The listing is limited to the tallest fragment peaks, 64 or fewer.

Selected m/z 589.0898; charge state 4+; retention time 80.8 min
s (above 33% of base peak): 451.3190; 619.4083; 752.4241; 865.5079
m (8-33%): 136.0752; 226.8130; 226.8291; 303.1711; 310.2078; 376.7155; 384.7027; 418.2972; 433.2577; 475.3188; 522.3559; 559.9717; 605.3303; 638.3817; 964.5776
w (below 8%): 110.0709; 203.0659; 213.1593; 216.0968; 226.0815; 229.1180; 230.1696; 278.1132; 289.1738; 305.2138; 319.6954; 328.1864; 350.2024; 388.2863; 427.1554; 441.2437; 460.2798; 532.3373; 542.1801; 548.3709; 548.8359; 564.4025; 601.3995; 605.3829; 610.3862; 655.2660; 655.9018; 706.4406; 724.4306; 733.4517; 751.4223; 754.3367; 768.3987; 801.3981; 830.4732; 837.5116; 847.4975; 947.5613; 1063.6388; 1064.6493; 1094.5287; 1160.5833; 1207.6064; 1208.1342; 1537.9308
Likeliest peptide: [+304.2071]-LGYNLVVLDSQNNPAK[+304.2071], 99%
PTMs: a TMTpro tag on the N-terminus and a TMTpro tag on K16
Monoisotopic mass: 2352.3298 Da
Precursor mass error: +0.1 ppm
Explained intensity: 73%
Bonds covered: 12 of 15
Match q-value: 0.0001
Observed mass: 2352.330 Da
Annotated peaks:
136.0752: Imm-Y
203.0659: internal-DS
213.1593: internal-LV
216.0968: internal-SQ
229.1180: internal-LD
278.1132: internal-YN
305.2138: tag ion
310.2078: y3 2+
328.1864: internal-VLD
418.2972: b1
451.3190: y1
475.3188: b2
522.3559: y2
601.3995: y3-H2O
610.3862: a3
619.4083: y3
638.3817: b3
724.4306: a4
733.4517: y4
752.4241: b4
830.4732: y5-NH3
837.5116: a5
847.4975: y5
865.5079: b5
964.5776: b6
1063.6388: b7
1064.6493: b7 isotope
1160.5833: y8-NH3

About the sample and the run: Proteolysis was carried out with trypsin. The mass spectrometer used for acquisition was Orbitrap Fusion Lumos.